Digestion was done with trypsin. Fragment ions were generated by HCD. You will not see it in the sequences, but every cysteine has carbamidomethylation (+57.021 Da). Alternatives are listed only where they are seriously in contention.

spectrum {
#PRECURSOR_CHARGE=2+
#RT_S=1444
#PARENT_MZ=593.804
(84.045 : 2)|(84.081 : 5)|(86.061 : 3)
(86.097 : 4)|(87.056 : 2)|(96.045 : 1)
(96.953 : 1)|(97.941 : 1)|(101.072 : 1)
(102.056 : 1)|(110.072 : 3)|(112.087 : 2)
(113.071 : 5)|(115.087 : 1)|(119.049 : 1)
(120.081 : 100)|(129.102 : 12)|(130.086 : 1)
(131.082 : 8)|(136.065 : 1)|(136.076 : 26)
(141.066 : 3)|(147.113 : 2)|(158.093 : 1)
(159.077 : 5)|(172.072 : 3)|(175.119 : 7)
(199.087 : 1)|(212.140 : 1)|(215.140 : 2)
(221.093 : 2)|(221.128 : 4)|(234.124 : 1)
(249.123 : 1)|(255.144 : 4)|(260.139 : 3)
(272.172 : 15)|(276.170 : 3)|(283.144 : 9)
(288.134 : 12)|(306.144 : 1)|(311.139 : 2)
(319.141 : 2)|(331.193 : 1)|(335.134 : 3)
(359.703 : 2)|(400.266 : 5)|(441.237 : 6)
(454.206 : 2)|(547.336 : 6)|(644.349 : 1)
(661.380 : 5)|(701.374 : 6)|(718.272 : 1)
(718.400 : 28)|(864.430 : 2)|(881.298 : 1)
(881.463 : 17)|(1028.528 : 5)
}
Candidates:
1) GTFYGNFKPR, 0.99
Modified residues: none
Molecular formula: C56H79N15O14
Calculated monoisotopic mass: 1185.5931 Da
Explained intensity: 85%
Cleavages seen: 8 of 9
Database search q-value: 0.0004
Residues whose order the peaks leave open: G1-T2
What each peak is: 84.081 = imm K-NH3, 87.056 = imm N, 112.087 = imm R-NH3, 120.081 = imm F, 131.082 = a2, 136.076 = imm Y, 141.066 = b2-H2O, 158.093 = y1-NH3, 159.077 = b2, 172.072 = int. GN, 175.119 = y1, 221.093 = int. YG, 221.128 = int. TF-CO, 249.123 = int. TF, 255.144 = y2-NH3, 272.172 = y2, 276.170 = int. FK, 283.144 = int. FY-CO, 288.134 = b3-H2O, 306.144 = b3, 311.139 = int. FY, 319.141 = int. GNF, 331.193 = y5²⁺, 335.134 = int. YGN, 359.703 = y6²⁺, 400.266 = y3, 441.237 = y7²⁺, 547.336 = y4, 644.349 = y5-NH3, 661.380 = y5, 701.374 = y6-NH3, 718.400 = y6, 864.430 = y7-NH3, 881.463 = y7, 1028.528 = y8